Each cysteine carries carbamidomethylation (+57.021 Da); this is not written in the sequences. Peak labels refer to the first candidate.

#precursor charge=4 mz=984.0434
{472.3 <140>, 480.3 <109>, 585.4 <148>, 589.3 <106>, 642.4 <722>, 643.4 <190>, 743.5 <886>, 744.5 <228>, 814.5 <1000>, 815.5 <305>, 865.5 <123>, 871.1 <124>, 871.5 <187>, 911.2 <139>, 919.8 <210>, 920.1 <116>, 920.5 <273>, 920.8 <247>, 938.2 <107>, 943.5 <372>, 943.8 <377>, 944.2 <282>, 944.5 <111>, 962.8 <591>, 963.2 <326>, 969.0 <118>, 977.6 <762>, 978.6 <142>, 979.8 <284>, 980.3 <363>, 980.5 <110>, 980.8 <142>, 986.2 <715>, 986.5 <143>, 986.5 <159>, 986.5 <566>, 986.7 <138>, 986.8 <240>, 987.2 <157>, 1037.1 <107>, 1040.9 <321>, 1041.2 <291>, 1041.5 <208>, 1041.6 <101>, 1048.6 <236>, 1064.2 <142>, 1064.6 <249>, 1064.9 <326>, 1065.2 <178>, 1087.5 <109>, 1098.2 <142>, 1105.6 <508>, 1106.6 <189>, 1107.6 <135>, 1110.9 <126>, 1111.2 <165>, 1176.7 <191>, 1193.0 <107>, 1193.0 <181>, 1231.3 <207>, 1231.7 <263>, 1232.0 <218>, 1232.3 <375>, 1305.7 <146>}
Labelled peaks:
mz,ion
472.3,y4
585.4,y5
642.4,y6
643.4,y6 isotope
743.5,y7
744.5,y7 isotope
814.5,y8
815.5,y8 isotope
920.5,b10-H2O
943.8,b28+++
962.8,b29+++
977.6,y9
979.8,p-H2O++++
986.2,b30+++
1048.6,y10
1105.6,y11
1106.6,y11 isotope
1176.7,y12
1231.7,y37+++
1305.7,b26++ or y13-H2O
Best candidate: IQGDVVLAAAYAHELPIHGAVVGLTNFAGAYATGLLLAR
Confidence in the match: fairly confident
Could also be: none
Matched intensity: 49%
Cleavages seen: 10 of 38

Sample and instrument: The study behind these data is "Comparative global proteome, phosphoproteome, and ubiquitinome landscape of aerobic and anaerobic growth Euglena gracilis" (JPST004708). The sample was sourced from Euglena gracilis. The sample: strain: NIES-48; material: cells; treatment: anaerobic (sealed, dark, no shaking, 2 days); medium: nitrogen-free modified Cramer-Myers medium pH 3.5; extract: K-epsilon-GG ubiquitin remnant peptide enrichment; method: timsTOF HT, 60 min gradient, DDA. Digestion enzyme: trypsin. Fragment masses are of low resolution, good to about 0.5 m/z.